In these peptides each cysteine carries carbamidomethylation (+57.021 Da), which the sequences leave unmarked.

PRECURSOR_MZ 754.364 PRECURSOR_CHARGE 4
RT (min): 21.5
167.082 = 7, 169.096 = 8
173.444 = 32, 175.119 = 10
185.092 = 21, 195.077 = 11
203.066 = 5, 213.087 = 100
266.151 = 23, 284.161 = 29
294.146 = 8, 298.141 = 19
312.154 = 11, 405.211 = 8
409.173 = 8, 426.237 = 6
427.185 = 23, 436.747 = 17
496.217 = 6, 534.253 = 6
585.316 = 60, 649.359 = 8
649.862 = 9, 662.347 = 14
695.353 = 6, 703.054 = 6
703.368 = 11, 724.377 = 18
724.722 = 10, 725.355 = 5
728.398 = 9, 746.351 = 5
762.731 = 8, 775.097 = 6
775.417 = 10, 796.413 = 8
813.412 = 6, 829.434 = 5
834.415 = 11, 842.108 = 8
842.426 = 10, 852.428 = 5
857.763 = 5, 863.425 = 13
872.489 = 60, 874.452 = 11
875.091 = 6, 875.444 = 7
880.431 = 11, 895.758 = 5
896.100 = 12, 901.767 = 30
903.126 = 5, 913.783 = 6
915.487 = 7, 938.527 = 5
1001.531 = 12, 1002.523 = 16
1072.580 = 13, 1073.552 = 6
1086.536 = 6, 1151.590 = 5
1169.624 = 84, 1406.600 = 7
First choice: (+26.02)-EGVDSNTDSPIRM(+15.99)DSAKPAEPLKETER
Confidence: 85%
Calculated monoisotopic mass: 3013.4299 Da
Bonds covered: 19 of 26
Protein match: Cell division protein FtsZ (ftsZ, D5RBA6)
Protein's organism: Fusobacterium nucleatum
Residues the ladder does not order: E1-G2, P10-D14, S15-A16, T25-E26
Fragment matches: b2 = 213.087, y10 = 1169.624, y7 = 872.489, y10++ = 585.316, y24+++ = 901.767, a3 = 284.161, b4 = 427.185, a2 = 185.092, int(PAE) = 298.141, y19+++ = 724.377, y7++ = 436.747, y5 = 662.347, y9 = 1072.580, y23+++ = 863.425, y8 = 1001.531, b2-H2O = 195.077, b3 = 312.154, y22+++ = 834.415, y1 = 175.119, y6 = 775.417, y11++ isotope = 649.862, y13++ = 728.398, b4-H2O = 409.173, b3-H2O = 294.146, y21+++ = 796.413, int(PA) = 169.096, y11++ = 649.359, y3 = 405.211, y20+++ = 762.731, y4 = 534.253, int(KPAE) = 426.237, y18+++ = 695.353, y10-H2O = 1151.590, int(DS) = 203.066

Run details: The sample originates from Fusobacterium nucleatum subsp. nucleatum ATCC 23726. Sample conditions: strain: ATCC 23726. Proteolysis: trypsin. Spectra were acquired by HCD fragmentation; the instrument was Orbitrap Fusion.